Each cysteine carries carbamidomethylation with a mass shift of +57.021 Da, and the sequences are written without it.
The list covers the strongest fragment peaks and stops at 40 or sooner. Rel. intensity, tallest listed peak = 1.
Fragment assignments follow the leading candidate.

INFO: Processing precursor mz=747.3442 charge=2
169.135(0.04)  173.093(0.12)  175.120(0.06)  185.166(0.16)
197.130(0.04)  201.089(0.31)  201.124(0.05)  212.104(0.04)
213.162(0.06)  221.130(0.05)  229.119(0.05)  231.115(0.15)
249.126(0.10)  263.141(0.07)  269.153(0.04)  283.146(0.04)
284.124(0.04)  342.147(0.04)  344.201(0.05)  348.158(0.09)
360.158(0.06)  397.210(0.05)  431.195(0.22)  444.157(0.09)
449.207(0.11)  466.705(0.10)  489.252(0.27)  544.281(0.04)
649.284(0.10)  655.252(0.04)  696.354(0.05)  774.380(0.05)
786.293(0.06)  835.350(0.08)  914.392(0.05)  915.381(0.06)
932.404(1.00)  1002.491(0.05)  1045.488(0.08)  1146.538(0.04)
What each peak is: 489.252 y4, 649.284 y5 +C, 835.350 y7 +GE, 932.404 y8 +P, 466.705 y8^2, 1045.488 y9 +L, 1146.538 y10 +T, 201.089 b2 +AE, 348.158 b3 +F, 449.207 b4 +T, 914.392 y8-H2O, 915.381 y8-NH3, 431.195 b4-H2O, 544.281 b5-H2O, 173.093 a2, 212.104 internal PN, 221.130 internal FT-CO, 231.115 internal FT-H2O, 249.126 internal FT, 284.124 internal PGE, 397.210 internal LPGE, 444.157 internal PGEC, 655.252 internal PGECPN
Match: AEFTLPGECPNMK, probability 0.99
PTMs: only the fixed ones
Calculated mass: 1492.6690 Da
Error: +3.2 ppm
Explained intensity: 77%
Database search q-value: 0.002
Source protein: Lipocalin/cytosolic fatty-acid binding domain-containing protein (A0A8R2R486)
Location: 16-28
Organism: Bombyx mori
Precursor neutral mass: 1492.674 Da
Cleavage: one end was not made by the enzyme
Residues whose order the peaks leave open: A1-E2, G7-E8, P10-K13

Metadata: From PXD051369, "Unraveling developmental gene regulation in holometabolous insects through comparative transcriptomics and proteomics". Source organism: Bombyx mori. Experimental condition: material: whole animal; time: egg, freshly laid (white); stage: egg. Proteins were digested with trypsin. Instrument = Orbitrap Exploris 480; fragmentation = HCD.